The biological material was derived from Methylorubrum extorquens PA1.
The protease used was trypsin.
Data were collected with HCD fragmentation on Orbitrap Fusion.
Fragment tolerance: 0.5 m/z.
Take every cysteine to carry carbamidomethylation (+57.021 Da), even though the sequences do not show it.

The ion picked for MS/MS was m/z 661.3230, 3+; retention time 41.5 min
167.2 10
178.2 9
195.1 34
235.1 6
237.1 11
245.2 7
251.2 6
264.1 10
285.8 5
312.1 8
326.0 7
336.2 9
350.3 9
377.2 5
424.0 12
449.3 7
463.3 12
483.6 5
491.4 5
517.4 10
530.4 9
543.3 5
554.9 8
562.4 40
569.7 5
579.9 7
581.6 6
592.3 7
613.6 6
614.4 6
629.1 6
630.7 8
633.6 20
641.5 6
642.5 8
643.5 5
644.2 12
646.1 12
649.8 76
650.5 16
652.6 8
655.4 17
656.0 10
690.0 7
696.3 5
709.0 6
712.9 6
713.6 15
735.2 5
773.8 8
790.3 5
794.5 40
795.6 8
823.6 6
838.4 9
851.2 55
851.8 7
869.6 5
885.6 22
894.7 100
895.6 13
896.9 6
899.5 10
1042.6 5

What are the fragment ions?
y4+ at 491.4, y12++ at 712.9, y13++ at 794.5, y14++ at 851.2, y15++ at 894.7, y16+++ at 642.5, b2+ at 195.1, b11++ at 646.1, y15-H2O++ at 885.6, b3-H2O+ at 264.1, b4-H2O+ at 377.2, a2+ at 167.2, y9++ or a5+ at 530.4, parent-H2O+++ at 655.4

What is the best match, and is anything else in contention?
{"GHSLYTYTPDRLSMQGR": 0.99}

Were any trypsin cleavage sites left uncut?
1 left uncut: after R11.